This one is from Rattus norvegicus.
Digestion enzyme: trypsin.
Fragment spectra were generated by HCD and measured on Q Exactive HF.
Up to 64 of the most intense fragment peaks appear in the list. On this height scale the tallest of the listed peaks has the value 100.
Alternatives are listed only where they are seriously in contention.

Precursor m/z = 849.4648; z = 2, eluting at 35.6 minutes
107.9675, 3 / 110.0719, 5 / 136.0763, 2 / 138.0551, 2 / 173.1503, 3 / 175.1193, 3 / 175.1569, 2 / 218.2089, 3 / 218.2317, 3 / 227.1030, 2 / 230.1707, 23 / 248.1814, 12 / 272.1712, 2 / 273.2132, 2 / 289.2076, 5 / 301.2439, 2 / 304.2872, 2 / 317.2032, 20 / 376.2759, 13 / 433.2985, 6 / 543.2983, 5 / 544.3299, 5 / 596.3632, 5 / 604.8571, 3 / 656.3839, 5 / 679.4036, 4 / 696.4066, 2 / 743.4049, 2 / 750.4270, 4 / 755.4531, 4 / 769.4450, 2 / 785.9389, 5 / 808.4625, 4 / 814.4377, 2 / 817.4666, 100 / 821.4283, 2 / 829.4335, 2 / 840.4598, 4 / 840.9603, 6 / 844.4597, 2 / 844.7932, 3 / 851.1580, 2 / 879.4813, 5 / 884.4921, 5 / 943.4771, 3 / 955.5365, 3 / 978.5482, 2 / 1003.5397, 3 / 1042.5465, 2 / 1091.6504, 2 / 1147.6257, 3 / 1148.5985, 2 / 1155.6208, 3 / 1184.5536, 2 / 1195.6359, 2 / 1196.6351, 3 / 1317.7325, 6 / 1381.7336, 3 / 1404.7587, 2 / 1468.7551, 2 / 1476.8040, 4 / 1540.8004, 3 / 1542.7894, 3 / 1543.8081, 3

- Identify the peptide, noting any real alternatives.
  (+229.16)-SPELVEAM(+15.99)YGK(+229.16) (near certain, 99%)

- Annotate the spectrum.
  immonium Y = 136.0763; cleaved tag = 230.1707; a1 = 289.2076; b1 = 317.2032; y1 = 376.2759; y2 = 433.2985; b3 = 543.2983; y3 = 596.3632; b4 = 656.3839; y4-CH4SO = 679.4036; y4 = 743.4049; b5 = 755.4531; y5 = 814.4377; prec-CH4SO++ = 817.4666; prec-H2O++ = 840.4598; prec-NH3++ = 840.9603; y6-CH4SO = 879.4813; b6 = 884.4921; y6 = 943.4771; b7 = 955.5365; y7-CH4SO = 978.5482; y7 = 1042.5465; y8 = 1155.6208; y10-CH4SO = 1317.7325; y10 = 1381.7336

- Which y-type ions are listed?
  y1, y2, y3, y4, y5, y6, y7, y8 and y10.

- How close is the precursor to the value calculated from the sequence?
  Expected m/z 849.4629; deviation +2.3 ppm.